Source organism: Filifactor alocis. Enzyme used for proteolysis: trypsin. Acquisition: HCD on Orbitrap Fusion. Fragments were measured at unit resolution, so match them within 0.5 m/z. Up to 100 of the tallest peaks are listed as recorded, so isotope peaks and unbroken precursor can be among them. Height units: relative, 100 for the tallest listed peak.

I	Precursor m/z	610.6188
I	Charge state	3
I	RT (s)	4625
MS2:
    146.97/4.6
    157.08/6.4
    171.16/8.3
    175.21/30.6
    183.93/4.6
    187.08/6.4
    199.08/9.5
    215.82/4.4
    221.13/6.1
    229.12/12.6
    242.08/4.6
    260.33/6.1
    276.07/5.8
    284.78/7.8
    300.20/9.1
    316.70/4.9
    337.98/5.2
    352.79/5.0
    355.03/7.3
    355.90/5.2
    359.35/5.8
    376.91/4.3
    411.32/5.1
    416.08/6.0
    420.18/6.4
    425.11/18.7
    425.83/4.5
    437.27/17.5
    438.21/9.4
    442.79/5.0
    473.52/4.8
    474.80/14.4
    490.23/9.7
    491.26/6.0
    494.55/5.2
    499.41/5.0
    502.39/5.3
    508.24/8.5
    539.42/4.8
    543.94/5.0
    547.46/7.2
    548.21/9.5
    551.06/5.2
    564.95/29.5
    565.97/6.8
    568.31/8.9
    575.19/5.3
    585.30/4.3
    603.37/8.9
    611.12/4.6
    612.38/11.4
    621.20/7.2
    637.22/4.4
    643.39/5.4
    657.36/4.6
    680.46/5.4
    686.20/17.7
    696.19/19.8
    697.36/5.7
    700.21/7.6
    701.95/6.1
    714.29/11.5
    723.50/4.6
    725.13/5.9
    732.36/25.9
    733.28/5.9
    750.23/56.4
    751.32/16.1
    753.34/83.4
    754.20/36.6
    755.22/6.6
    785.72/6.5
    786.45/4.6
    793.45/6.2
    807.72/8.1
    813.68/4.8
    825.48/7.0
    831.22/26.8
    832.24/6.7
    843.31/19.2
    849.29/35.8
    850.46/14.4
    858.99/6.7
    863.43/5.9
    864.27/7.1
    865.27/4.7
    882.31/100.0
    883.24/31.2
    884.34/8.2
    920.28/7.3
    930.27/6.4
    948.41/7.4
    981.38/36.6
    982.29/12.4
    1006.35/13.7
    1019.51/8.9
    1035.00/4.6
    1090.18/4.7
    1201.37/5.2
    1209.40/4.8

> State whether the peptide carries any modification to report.
Yes; oxidation on M2.

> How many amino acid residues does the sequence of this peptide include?
Its length is 16 residues.

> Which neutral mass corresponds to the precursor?
1828.835 Da, calculated as (m/z − 1.00728) × 3.

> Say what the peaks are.
175.21 -> y1 | 437.27 -> y3 | 696.19 -> y5 | 753.34 -> y6 | 882.31 -> y7 | 981.38 -> y8 | 1209.40 -> y10 | 508.24 -> b5 | 621.20 -> b6 | 750.23 -> b7 | 849.29 -> b8 | 425.11 -> b8^2+ | 948.41 -> b9 | 474.80 -> b9^2+ | 157.08 -> y1-H2O | 548.21 -> y4-NH3 | 864.27 -> y7-H2O | 490.23 -> b5-H2O | 603.37 -> b6-H2O | 732.36 -> b7-H2O | 221.13 -> a2 | 733.28 -> b7-H2O isotope | 751.32 -> b7 isotope | 754.20 -> y6 isotope | 850.46 -> b8 isotope | 883.24 -> y7 isotope | 982.29 -> y8 isotope

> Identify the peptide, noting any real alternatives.
1) TM(ox)GTTLEVVEGMQFDR, 0.99

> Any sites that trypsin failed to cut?
No missed cleavages.